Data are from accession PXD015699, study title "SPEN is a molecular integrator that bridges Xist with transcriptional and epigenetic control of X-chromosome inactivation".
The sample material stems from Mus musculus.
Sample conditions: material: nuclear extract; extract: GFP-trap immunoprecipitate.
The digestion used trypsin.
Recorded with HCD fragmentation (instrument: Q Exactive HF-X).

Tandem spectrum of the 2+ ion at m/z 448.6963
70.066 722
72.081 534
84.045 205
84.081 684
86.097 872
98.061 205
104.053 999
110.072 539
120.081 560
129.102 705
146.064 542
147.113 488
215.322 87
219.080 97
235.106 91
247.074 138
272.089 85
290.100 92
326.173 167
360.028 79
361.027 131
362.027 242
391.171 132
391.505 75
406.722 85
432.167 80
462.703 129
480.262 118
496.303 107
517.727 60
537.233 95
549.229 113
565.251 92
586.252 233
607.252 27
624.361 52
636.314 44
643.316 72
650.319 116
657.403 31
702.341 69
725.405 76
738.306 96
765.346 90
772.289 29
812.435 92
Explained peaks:
84.045	imm E-H2O
84.081	imm K-NH3
86.097	imm L/I
104.053	imm M
129.102	y1-H2O
147.113	y1
219.080	a2
247.074	b2
537.233	y5
650.319	y6
765.346	y7
Possible identities:
1) MDLGECTK (98%)
Mods: none; Elemental formula: C35H61N9O14S2; Theoretical neutral mass: 895.3779 Da; Precursor error: +0.1 ppm; Cleavages seen: 4 of 7; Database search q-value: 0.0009; Source protein: Putative RNA-binding protein Luc7-like 1 (Luc7l, Q9CYI4); Residues: 54-61; Order not fixed by the main ion series: G4-T7